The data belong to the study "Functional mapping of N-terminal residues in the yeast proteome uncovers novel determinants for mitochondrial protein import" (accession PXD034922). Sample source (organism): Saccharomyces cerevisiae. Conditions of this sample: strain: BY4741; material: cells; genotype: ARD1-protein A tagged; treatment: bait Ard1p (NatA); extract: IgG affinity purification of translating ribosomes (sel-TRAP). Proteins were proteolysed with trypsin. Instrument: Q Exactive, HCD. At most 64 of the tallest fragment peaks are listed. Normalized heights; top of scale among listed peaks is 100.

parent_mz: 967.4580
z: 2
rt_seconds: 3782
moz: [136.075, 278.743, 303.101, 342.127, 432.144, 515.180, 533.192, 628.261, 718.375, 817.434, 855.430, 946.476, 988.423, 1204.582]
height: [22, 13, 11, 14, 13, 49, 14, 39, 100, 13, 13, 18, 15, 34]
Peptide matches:
  [Acetyl]-MEETIENVEVPSSNVSK (fairly high, 90%)
Calculated mass: 1932.8986 Da
Precursor mass error: +1.5 ppm
Bonds covered: 6 of 16
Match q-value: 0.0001
Protein: Nucleolar protein 4 (NOP4, P37838)
Taxon: Saccharomyces cerevisiae
Ion assignments:
718.375,y7
817.434,y8 +V
946.476,y9 +E
303.101,b2 +[Acetyl]-ME
432.144,b3 +E
533.192,b4 +T
988.423,b8
515.180,b4-H2O
628.261,b5-H2O